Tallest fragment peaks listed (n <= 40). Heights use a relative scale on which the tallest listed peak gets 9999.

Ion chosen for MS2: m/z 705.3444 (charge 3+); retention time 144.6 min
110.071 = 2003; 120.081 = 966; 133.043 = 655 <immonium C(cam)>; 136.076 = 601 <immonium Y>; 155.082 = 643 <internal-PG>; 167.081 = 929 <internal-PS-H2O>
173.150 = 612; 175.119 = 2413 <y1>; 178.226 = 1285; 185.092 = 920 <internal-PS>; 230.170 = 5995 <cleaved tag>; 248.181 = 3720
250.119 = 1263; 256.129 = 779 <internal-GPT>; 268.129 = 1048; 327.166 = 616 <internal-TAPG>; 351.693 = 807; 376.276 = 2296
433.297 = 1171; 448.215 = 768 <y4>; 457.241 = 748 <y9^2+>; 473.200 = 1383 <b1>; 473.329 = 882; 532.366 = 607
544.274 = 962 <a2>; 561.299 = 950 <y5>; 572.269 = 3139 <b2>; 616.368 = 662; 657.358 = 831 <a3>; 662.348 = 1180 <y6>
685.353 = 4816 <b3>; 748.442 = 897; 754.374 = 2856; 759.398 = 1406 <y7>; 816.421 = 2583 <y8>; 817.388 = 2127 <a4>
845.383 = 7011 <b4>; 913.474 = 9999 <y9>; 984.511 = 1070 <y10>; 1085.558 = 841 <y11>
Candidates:
- (+229.16)-Y(+79.97)VLC(+57.02)PSTAPGPTLSADR, probability 99%
Elemental formula: C86[13C]4H146N22[15N]O31PS; Theoretical neutral mass: 2113.0118 Da; Precursor mass error: -0.2 ppm; Matched intensity: 72%; Bond coverage: 13 of 16; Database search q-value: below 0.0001; Protein: Tyrosine-protein kinase receptor UFO (Axl, Q00993); Position in protein: 860-876; Taxon: Mus musculus; Order not shown by the fragments: P5-S6, S14-D16

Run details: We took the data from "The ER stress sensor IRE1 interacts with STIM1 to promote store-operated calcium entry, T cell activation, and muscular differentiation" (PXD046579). Source organism: Mus musculus. Phosphoproteomic comparison of IRE1 knockout mouse embryonic fibroblasts with knockout cells re-expressing HA-tagged IRE1, grown in 25 mM glucose medium. Biological replicates of both genotypes were TMT-labelled, pooled and analysed in a single multiplexed run after phosphopeptide enrichment. Recorded for this sample: strain: mouse embryonic fibroblasts; material: cells; medium: 25 mM glucose medium; extract: Fe-NTA phosphopeptide enrichment; mixed genotypes: IRE1 knockout and IRE1 knockout with IRE1-HA re-expression. The protein sample was treated with trypsin for digestion. Tandem mass spectra were obtained on Orbitrap Fusion Lumos by means of HCD fragmentation.